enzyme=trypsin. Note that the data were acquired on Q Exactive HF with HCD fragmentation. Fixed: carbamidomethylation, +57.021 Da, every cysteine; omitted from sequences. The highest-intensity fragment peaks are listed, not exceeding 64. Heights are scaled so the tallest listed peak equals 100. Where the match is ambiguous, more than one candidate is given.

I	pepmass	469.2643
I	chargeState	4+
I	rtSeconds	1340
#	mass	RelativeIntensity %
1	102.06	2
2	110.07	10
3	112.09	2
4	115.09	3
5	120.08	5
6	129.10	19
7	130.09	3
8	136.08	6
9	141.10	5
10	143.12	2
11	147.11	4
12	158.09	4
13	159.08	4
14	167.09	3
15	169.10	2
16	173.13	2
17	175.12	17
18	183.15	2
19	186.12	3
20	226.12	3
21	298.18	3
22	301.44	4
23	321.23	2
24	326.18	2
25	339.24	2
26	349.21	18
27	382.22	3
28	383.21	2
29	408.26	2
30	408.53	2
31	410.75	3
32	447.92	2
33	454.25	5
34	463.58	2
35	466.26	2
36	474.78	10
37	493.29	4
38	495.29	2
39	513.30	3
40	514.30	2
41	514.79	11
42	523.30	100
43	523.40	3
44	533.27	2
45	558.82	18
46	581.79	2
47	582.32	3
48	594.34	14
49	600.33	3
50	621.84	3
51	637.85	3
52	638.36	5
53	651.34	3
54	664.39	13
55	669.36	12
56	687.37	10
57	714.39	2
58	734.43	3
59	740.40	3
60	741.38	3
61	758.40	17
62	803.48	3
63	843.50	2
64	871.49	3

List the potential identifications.
KPLSSSSAAPQRPIAAHR [99%]

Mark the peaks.
110.07	immonium H
112.09	immonium R-NH3
141.10	int AP-CO
158.09	y1-NH3
159.08	int SA
169.10	int AP
175.12	y1
226.12	int PQ
298.18	int PLS
321.23	b3-H2O
339.24	b3
349.21	y9(3+)
382.22	int PQR
383.21	y3
408.26	b4-H2O
410.75	y7(2+)
454.25	y4
466.26	y8-NH3(2+)
474.78	y8(2+)
495.29	b5-H2O
513.30	b5
514.79	y9-NH3(2+)
523.30	y9(2+)
558.82	y10(2+)
582.32	b6-H2O
594.34	y11(2+)
600.33	b6
637.85	y12(2+)
638.36	y12(2+) iso1
664.39	y6
669.36	b7-H2O
687.37	b7
740.40	b8-H2O
741.38	b8-NH3
758.40	b8

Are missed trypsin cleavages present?
The peptide contains none.